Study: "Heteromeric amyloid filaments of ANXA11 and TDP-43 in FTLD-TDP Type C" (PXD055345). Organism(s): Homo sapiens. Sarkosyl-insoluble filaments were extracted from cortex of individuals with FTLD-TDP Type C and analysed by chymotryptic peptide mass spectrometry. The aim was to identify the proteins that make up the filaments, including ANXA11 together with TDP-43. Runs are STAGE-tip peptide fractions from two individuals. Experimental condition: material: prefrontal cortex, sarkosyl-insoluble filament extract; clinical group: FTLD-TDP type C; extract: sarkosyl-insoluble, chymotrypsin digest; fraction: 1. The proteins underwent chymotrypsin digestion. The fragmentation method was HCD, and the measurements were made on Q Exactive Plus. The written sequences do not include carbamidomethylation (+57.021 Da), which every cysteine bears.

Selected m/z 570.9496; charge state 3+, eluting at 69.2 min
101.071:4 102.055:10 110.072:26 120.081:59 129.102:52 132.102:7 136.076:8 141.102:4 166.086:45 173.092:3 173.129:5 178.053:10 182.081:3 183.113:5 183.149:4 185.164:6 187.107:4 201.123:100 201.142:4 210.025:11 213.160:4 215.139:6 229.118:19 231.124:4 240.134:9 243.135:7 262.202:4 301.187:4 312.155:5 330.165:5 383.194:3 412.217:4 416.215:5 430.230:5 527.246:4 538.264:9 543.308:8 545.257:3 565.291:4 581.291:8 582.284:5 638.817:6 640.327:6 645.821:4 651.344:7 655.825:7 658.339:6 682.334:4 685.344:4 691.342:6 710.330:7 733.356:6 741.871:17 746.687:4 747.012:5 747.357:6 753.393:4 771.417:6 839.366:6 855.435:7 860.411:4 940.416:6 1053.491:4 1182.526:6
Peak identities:
* 166.09 = y1 +F
* 581.29 = y5
* 710.33 = y6 +E
* 839.37 = y7 +E
* 940.42 = y8 +T
* 1053.49 = y9 +L
* 655.83 = y11++ +KE
* 691.34 = y12++ +A
* 741.87 = y13++ +T
* 229.12 = b2 +DL
* 330.17 = b3 +T
* 658.34 = b6 +AKE
* 771.42 = b7 +L
* 682.33 = y12-H2O++
* 733.36 = y13-NH3++
* 312.16 = b3-H2O
* 383.19 = b4-H2O
* 640.33 = b6-H2O
* 855.44 = b8-NH3
* 685.34 = b12-H2O++
* 201.12 = a2
* 173.09 = int. TA
* 215.14 = int. LT
* 243.14 = int. EL
* 301.19 = int. TAK
* 416.22 = int. KESA
* 430.23 = int. TAKE
* 102.06 = imm E
* 120.08 = imm F
Peptide: DLTAKELTEEKESAF
Match confidence: 99%
Modifications: none
Share of listed intensity explained: 60%
Species: Homo sapiens
Observed mass: 1709.827 Da
Cleavage: one end was not made by the enzyme
Order not fixed by the main ion series: D1-L2, K5-E6, K11-A14